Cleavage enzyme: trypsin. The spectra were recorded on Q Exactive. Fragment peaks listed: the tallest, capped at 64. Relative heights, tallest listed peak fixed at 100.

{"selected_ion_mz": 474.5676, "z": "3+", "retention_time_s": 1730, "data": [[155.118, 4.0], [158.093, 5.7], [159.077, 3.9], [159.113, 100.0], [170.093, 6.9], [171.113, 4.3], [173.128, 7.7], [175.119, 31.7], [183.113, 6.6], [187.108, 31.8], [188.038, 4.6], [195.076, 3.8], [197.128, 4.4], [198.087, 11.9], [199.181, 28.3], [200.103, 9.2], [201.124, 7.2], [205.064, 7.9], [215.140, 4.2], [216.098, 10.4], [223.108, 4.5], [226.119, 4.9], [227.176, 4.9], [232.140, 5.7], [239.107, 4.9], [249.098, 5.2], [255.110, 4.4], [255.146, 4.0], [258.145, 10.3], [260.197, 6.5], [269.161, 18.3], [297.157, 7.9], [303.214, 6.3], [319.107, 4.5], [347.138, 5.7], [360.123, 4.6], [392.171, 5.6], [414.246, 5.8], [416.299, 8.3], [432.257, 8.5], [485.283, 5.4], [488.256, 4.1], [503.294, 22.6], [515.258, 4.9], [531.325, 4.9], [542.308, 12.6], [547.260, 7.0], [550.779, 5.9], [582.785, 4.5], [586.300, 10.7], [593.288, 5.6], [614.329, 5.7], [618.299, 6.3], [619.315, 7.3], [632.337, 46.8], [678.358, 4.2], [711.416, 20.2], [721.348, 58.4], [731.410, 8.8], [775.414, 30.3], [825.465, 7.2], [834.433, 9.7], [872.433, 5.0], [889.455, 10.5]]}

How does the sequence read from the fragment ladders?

Charge 3+ and m/z 474.5676 put the neutral mass of the precursor at 1420.681 Da.

y ions in order from the C-terminus, measured from water plus a proton (19.018):
y1 175.119: +156.101 = R
y2 303.214: +128.095 = K
y3 416.299: +113.085 = L/I
y4 531.325: +115.026 = D
y5 678.358: +147.033 = M(+15.99)
y6 775.414: +97.056 = P
y7 889.455: +114.041 = N
From the final y ion to the full peptide (MH+): 532.23 = residues not identified by this step

b series from the N-terminal end, starting value H+ (1.007):
b2 187.108: +186.101 = tentatively S + V, order unknown
b3 258.145: +71.037 = A

From b 258.145, y 889.455 and the neutral mass: 275.10 = tentatively M(+15.99) + Q, order unknown

These steps get as far as (186.101 Da)A(275.10 Da)NPM[Oxidation]DLKR, leaving the gaps open. I and L are not distinguished.

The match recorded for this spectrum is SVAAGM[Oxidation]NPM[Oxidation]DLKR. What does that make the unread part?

186.101: SV, 186.100 by calculation
275.10: AGM[Oxidation], 275.094 by calculation
Calculated mass 1420.680 Da; observed 1420.681 Da.

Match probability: 99%
Peaks accounted for: 159.11 = a2; 187.11 = b2; 175.12 = y1; 775.41 = y6; 711.42 = y6-64; 586.30 = y11-64^2; 889.46 = y7; 258.15 = b3; 200.10 = internal-AAG; 416.30 = y3; 547.26 = y9^2; 618.30 = y11^2; 303.21 = y2; 550.78 = y10-64^2; 347.14 = internal-AAGM[Oxidation]; 158.09 = y1-17; 872.43 = y7-17; 515.26 = y9-64^2; 531.33 = y4; 360.12 = internal-PM[Oxidation]D; 582.79 = y10^2; 319.11 = internal-GM[Oxidation]N; 678.36 = y5